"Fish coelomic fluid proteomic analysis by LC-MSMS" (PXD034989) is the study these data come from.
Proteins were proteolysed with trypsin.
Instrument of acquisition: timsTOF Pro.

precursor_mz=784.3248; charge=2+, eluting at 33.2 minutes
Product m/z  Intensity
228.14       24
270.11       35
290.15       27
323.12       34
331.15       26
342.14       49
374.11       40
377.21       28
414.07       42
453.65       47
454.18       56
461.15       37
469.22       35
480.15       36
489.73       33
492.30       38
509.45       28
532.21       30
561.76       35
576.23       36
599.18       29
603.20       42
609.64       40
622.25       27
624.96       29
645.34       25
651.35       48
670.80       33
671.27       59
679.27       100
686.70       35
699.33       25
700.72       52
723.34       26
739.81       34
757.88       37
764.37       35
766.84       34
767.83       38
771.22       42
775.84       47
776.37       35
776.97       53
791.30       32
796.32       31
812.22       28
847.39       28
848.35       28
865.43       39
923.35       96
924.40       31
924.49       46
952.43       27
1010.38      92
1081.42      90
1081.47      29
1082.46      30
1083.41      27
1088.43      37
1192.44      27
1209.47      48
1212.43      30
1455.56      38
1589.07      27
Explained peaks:
| m/z | ion |
|---|---|
| 679.27 | y5 |
| 923.35 | y7 +ED |
| 1010.38 | y8 +S |
| 1081.42 | y9 +A |
| 1209.47 | y10 +Q |
| 228.14 | b2 +LN |
| 532.21 | y4-H2O |
| 453.65 | y7-NH3^2 |
| 1192.44 | y10-NH3 |
| 342.14 | b3-NH3 |
| 469.22 | b4-H2O |
ID: LNMQASEDEEDMR, 0.99
Theoretical neutral mass: 1566.6290 Da
Precursor error: +3.8 ppm
Explained intensity: 26%
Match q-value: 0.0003
Measured neutral mass: 1566.635 Da